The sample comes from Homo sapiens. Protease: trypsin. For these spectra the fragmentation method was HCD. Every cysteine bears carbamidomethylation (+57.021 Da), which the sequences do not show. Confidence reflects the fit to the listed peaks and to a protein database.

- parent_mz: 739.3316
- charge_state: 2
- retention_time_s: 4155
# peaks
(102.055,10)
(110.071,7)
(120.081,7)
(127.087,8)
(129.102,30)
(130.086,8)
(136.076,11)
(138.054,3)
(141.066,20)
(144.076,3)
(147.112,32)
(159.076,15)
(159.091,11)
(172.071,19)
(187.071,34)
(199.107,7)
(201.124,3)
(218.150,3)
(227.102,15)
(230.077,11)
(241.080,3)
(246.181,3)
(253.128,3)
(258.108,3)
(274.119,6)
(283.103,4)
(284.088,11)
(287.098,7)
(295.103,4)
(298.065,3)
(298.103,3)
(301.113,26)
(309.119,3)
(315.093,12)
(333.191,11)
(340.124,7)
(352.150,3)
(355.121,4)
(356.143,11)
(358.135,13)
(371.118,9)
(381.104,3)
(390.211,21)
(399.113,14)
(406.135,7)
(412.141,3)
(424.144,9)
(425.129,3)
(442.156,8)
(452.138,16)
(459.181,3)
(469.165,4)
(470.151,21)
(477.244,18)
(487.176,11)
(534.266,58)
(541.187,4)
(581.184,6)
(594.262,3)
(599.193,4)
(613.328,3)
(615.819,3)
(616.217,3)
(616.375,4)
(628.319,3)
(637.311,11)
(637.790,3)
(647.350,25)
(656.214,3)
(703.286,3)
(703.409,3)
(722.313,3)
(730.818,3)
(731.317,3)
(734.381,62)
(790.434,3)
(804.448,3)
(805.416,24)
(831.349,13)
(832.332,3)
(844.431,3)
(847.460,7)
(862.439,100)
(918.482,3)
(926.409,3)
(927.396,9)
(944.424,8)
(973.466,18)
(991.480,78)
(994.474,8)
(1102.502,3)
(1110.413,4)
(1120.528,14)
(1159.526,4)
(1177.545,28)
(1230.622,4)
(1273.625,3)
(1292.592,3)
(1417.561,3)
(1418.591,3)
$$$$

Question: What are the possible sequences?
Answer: ADNGEEGASLGSGWK, probability 0.99

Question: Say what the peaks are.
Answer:
y1 147.112
y2 333.191
y3 390.211
y4 477.244
y5 534.266
y6 647.350
y7 734.381
y8 805.416
y9 862.439
y10 991.480
y11 1120.528
y12 1177.545
b2 187.071
b3 301.113
b4 358.135
b5 487.176
b6 616.217
y1-H2O 129.102
y1-NH3 130.086
y9-H2O 844.431
y10-H2O 973.466
y12-H2O 1159.526
y13-NH3++ 637.790
b3-H2O 283.103
b3-NH3 284.088
b4-H2O 340.124
b5-H2O 469.165
b5-NH3 470.151
b6-NH3 599.193
b7-NH3 656.214
a2 159.076
a5 459.181
precursor-NH3++ 730.818
int NG-CO 144.076
int NG 172.071
int SL 201.124
int DN 230.077
int EGA 258.108
int DNG 287.098
immonium E 102.055
immonium W 159.091
precursor-NH3++ M+1 731.317

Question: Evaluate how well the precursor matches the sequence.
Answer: Calc. m/z 739.3313, error +0.4 ppm.

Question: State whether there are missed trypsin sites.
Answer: No, none.

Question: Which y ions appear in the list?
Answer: y1, y2, y3, y4, y5, y6, y7, y8, y9, y10, y11 and y12.

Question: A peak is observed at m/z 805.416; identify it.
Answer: What appears at m/z 805.416 is y8, namely the last 8 residues (ASLGSGWK), charge 1+.